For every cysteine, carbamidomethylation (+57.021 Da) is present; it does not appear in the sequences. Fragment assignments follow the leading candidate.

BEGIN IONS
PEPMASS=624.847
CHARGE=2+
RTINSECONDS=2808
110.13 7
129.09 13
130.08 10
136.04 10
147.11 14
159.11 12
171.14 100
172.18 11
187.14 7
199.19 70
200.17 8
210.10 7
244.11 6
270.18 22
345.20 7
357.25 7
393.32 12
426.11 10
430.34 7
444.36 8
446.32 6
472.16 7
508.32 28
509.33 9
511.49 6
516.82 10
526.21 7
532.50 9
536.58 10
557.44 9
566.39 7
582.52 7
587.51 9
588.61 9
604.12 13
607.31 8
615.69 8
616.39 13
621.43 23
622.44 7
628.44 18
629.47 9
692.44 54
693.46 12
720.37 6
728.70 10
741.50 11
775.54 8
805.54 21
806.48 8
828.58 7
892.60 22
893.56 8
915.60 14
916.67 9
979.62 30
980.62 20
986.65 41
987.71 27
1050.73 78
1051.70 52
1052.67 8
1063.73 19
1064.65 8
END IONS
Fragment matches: y1 +K = 147.11, y3 +M[Oxidation]V = 393.32, y4 +D = 508.32, y5 +I = 621.43, y6 +A = 692.44, y7 +L = 805.54, y8 +S = 892.60, y9 +S = 979.62, y10 +A = 1050.73, b2 +VV = 199.19, b3 +A = 270.18, b4 +S = 357.25, b5 +S = 444.36, b6 +L = 557.44, b7 +A = 628.44, b8 +I = 741.50, y1-H2O = 129.09, y11-H2O++ = 566.39, a2 = 171.14, a9 = 828.58, y4 isotope = 509.33, y5 isotope = 622.44, b7 isotope = 629.47, y6 isotope = 693.46, y7 isotope = 806.48, y8 isotope = 893.56, y9 isotope = 980.62, y10 isotope = 1051.70
Peptide candidates:
  VVASSLAIDM[Oxidation]VK (99%)
Mods: oxidation on M10
Monoisotopic mass: 1247.6795 Da
Intensity explained: 64%
Backbone bonds with an ion: 9 of 11
Species: Toxoplasma gondii
Measured neutral mass: 1247.679 Da
Order not fixed by the main ion series: M10-V11

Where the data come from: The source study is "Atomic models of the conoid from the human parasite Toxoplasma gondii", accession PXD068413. Material from Toxoplasma gondii was analysed. The sample was digested using trypsin. Run on Orbitrap Eclipse. Low-resolution MS/MS; allow 0.5 m/z on fragment masses.